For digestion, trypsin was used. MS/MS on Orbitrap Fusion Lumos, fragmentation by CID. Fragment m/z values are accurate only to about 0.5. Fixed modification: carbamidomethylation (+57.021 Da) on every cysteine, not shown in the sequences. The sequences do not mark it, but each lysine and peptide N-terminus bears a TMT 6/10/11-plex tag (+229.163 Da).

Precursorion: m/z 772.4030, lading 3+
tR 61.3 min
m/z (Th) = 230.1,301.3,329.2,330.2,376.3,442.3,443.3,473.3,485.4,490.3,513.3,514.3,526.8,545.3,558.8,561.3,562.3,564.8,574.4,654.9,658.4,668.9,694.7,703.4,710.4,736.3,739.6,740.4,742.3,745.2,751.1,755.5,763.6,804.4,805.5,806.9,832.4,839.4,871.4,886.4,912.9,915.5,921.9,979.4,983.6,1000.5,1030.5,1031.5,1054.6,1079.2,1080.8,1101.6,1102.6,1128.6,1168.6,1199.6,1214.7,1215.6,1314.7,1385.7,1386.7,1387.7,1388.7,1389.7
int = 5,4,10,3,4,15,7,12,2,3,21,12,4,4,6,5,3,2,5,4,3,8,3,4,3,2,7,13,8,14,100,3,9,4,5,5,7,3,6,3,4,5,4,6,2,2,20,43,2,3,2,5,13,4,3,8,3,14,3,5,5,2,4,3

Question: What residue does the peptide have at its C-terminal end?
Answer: Lysine, i.e. K.

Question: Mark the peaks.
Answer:
  376.3 y1 +K
  473.3 y2 +P
  574.4 y3 +T
  703.4 y4 +E
  832.4 y5 +E
  979.4 y6 +M[Oxidation]
  490.3 y6^2+
  558.8 y7^2+ +H
  545.3 b3 +SVE
  1000.5 b7
  1128.6 b8 +Q
  564.8 b8^2+
  1199.6 b9 +A
  668.9 b10^2+ +H
  742.3 b11^2+ +M[Oxidation]
  806.9 b12^2+ +E
  871.4 b13^2+ +E
  921.9 b14^2+ +T
  983.6 b7-NH3

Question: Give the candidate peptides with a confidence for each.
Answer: {"SVELDLNQAHM[Oxidation]EETPK": 0.99}

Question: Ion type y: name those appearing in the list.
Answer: y1, y2, y3, y4, y5, y6 and y7.

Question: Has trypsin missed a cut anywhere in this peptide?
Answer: Missed cleavages: none.